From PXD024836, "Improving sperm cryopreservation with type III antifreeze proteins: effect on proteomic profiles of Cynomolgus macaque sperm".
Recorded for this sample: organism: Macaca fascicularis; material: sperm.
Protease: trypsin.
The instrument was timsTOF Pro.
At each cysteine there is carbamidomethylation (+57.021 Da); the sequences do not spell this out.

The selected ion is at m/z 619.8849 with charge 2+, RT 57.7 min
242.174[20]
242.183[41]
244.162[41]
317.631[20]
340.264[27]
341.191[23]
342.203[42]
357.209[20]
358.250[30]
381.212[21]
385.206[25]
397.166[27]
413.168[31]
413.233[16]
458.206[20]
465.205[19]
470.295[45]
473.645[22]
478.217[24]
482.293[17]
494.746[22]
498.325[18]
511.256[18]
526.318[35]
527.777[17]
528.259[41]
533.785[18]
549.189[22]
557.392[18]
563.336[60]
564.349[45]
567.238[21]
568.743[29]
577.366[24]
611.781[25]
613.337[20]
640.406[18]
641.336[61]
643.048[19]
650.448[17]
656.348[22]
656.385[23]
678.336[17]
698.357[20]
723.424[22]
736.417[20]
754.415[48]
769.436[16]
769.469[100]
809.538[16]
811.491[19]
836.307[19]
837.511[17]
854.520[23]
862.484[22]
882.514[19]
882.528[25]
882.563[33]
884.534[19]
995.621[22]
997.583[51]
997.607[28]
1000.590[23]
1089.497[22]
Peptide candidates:
#1 LKDILADLIPK | high, 99%
Modifications: none
Monoisotopic mass: 1237.7646 Da
Precursor mass error: -7.5 ppm
Observed mass: 1237.755 Da
Residues whose order the peaks leave open: A6-D7, P10-K11
Fragment annotation:
* 244.162 = y2 +PK
* 656.385 = y6
* 769.469 = y7 +L
* 882.563 = y8 +I
* 997.583 = y9 +D
* 563.336 = y10++ +K
* 242.183 = b2 +LK
* 357.209 = b3 +D
* 470.295 = b4 +I
* 769.436 = b7 +LAD
* 882.528 = b8 +L
* 995.621 = b9 +I
* 854.520 = a8
* 413.233 = DILA internal